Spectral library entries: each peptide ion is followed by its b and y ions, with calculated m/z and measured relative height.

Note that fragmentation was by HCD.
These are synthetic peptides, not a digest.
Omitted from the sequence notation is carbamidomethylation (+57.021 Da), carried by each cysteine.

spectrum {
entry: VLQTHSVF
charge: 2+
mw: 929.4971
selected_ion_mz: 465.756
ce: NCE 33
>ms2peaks
m/z 166.086 (1.00) y1
m/z 213.160 (0.65) b2
m/z 265.155 (0.08) y2
m/z 333.682 (0.06) b6++
m/z 341.218 (0.06) b3
m/z 489.246 (0.68) y4
m/z 579.325 (0.10) b5
m/z 590.293 (0.34) y5
m/z 666.357 (0.64) b6
m/z 718.352 (0.45) y6
m/z 765.425 (0.07) b7
m/z 831.436 (0.50) y7
}

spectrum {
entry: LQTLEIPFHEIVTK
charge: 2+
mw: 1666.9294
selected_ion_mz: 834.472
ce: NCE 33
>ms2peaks
m/z 147.113 (0.13) y1
m/z 242.150 (0.68) b2
m/z 248.160 (0.19) y2
m/z 343.198 (0.40) b3
m/z 347.229 (0.10) y3
m/z 456.282 (0.05) b4
m/z 460.313 (0.09) y4
m/z 485.771 (0.04) y8++
m/z 540.298 (0.02) b9++
m/z 542.313 (0.04) y9++
m/z 585.324 (0.13) b5
m/z 589.356 (0.08) y5
m/z 713.901 (0.04) y12++
m/z 726.414 (0.14) y6
m/z 873.483 (0.05) y7
m/z 970.536 (1.00) y8
m/z 1083.620 (0.25) y9
m/z 1212.662 (0.20) y10
m/z 1321.715 (0.03) b11
m/z 1325.746 (0.12) y11
m/z 1426.794 (0.25) y12
}

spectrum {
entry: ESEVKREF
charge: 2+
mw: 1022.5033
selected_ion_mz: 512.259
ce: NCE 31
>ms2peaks
m/z 166.086 (0.08) y1
m/z 217.082 (0.17) b2
m/z 339.700 (0.29) y5++
m/z 346.124 (0.13) b3
m/z 365.198 (0.06) b6++
m/z 404.222 (0.08) y6++
m/z 429.719 (0.70) b7++
m/z 447.738 (0.72) y7++
m/z 451.230 (0.41) y3
m/z 579.325 (1.00) y4
m/z 678.393 (0.72) y5
m/z 729.389 (0.04) b6
m/z 807.436 (0.37) y6
m/z 858.432 (0.08) b7
m/z 894.468 (0.11) y7
}

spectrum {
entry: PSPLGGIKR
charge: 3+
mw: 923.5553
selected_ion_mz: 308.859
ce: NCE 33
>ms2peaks
m/z 175.119 (0.47) y1
m/z 185.092 (0.06) b2
m/z 237.163 (0.03) y4++
m/z 265.674 (0.06) y5++
m/z 303.214 (0.09) y2
m/z 322.216 (0.07) y6++
m/z 370.742 (0.09) y7++
m/z 473.319 (0.09) y4
m/z 530.341 (1.00) y5
m/z 643.425 (0.67) y6
m/z 740.478 (0.09) y7
}

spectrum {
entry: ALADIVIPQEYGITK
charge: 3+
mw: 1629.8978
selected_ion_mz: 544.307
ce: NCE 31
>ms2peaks
m/z 147.113 (0.13) y1
m/z 185.128 (0.35) b2
m/z 248.160 (0.05) y2
m/z 256.166 (0.05) b3
m/z 371.193 (0.32) b4
m/z 418.266 (0.07) y4
m/z 468.245 (0.72) y8++
m/z 484.277 (0.38) b5
m/z 524.787 (0.05) y9++
m/z 581.329 (0.10) y5
m/z 583.345 (0.40) b6
m/z 696.429 (0.05) b7
m/z 710.372 (0.15) y6
m/z 838.430 (0.10) y7
m/z 935.483 (1.00) y8
m/z 1048.567 (0.12) y9
m/z 1147.636 (0.05) y10
}

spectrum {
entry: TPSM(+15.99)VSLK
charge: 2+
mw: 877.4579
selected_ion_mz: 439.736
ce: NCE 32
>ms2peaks
m/z 147.113 (0.20) y1
m/z 199.108 (0.13) b2
m/z 260.197 (0.06) y2
m/z 286.140 (0.01) b3
m/z 340.686 (0.01) y6++
m/z 347.229 (0.13) y3
m/z 389.212 (1.00) y7++
m/z 433.175 (0.03) b4
m/z 446.297 (0.11) y4
m/z 532.244 (0.02) b5
m/z 593.333 (0.09) y5
m/z 619.276 (0.02) b6
m/z 680.365 (0.48) y6
m/z 777.417 (0.12) y7
}

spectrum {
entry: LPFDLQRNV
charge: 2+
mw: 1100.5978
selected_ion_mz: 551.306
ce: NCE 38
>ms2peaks
m/z 118.086 (0.01) y1
m/z 211.144 (0.10) b2
m/z 388.230 (0.07) y3
m/z 473.239 (0.05) b4
m/z 494.764 (0.10) y8++
m/z 516.289 (0.16) y4
m/z 629.373 (0.55) y5
m/z 744.400 (0.80) y6
m/z 891.468 (1.00) y7
m/z 988.521 (0.29) y8
}